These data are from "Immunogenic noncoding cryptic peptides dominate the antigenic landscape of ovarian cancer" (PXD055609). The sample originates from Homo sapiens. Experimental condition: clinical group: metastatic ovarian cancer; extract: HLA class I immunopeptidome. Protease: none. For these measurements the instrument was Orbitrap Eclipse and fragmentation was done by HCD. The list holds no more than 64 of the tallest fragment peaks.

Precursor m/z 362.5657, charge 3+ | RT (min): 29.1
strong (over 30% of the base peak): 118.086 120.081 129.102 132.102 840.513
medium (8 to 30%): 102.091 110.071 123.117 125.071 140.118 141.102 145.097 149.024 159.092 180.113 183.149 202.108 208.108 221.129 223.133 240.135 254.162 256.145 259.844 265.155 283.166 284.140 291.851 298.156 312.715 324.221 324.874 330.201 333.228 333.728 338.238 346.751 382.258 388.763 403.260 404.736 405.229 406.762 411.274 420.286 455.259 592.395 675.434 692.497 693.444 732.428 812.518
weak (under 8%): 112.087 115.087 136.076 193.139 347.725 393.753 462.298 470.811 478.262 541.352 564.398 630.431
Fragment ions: none made
Proposed peptides: unknown
Precursor neutral mass: 1084.675 Da